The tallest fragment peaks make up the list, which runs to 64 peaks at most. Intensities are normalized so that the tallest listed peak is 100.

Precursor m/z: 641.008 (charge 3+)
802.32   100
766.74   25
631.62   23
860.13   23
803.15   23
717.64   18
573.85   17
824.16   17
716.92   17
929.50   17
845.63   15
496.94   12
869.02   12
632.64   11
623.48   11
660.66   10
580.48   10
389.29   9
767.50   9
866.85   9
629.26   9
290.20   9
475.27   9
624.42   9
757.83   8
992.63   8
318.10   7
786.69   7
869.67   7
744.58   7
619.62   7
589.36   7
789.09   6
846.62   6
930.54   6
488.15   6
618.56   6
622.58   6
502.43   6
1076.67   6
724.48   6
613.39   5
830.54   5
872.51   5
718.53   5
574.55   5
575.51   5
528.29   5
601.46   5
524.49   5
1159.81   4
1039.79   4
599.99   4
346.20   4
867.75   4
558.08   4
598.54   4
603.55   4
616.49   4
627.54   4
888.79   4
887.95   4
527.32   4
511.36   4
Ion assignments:
y4: 502.43
y5: 631.62
y6: 744.58
y7: 845.63
y8: 992.63
y8++: 496.94
y10++: 603.55
y15++: 869.02
b4: 389.29
b8: 830.54
b9: 929.50
b10: 1076.67
b11++: 589.36
b15++: 824.16
y5-H2O: 613.39
y15-H2O++: 860.13
b11-H2O++: 580.48
y5 iso1: 632.64
y7 iso1: 846.62
b9 iso1: 930.54
Best hit: IAFGPTENVFTIENLQK - 0.99
Modifications: none | Molecular formula: C88H137N21O27 | Share of listed intensity explained: 33% | Backbone bonds with an ion: 10 of 16 | Stretches of unproven order: I1-A2, F3-G4, P5-E7, N14-L15, Q16-K17

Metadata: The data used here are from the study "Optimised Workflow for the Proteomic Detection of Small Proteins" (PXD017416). Organism of origin: Bacillus subtilis subsp. subtilis str. 168. Sample conditions: strain: 168 trp+; material: cells; extract: trypsin digest; method: LTQ Orbitrap Elite, CID. Enzyme: trypsin. Ions fragmented via CID. Fragment tolerance: 0.5 m/z.